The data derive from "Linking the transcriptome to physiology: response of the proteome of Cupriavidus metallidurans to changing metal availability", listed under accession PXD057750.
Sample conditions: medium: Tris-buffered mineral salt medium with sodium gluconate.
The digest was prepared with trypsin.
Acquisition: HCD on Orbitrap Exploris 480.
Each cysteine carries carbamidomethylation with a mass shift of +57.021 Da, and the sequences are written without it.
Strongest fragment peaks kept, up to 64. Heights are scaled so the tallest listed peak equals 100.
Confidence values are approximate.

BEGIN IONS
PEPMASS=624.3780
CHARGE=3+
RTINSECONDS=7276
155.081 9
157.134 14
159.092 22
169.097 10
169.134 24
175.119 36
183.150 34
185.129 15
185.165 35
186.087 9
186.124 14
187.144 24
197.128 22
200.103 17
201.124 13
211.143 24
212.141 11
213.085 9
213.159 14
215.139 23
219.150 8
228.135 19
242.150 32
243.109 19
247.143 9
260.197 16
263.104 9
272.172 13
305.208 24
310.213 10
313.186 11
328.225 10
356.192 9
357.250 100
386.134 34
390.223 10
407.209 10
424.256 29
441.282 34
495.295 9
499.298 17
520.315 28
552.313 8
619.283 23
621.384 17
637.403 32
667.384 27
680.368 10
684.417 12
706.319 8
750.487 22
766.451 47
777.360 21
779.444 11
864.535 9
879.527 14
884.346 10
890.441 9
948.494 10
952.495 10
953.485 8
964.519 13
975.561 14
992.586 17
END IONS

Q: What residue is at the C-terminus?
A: K = lysine.

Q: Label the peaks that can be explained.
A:
260.197 → y2 +LK
357.250 → y3 +P
520.315 → y4 +Y
667.384 → y5 +F
766.451 → y6 +V
879.527 → y7 +I
441.282 → b4
637.403 → b6 +PV
750.487 → b7 +L
864.535 → b8 +N
992.586 → b9 +Q
424.256 → b4-NH3
212.141 → b4-H2O^2
975.561 → b9-NH3
310.213 → int. PVL
313.186 → int. AIQ
356.192 → int. LNQ
552.313 → int. PVLNQ

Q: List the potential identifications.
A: KAIQPVLNQIVFYPLK 0.99

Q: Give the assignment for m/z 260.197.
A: m/z 260.197 represents y2, namely the last 2 residues (LK), charge 1+.

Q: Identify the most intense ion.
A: m/z 357.250 corresponds to y3, i.e. the last 3 residues (PLK), charge 1+.

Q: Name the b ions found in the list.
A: b4, b6, b7, b8 and b9.

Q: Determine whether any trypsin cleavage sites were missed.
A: Cleavage did not occur after K1; the total is 1.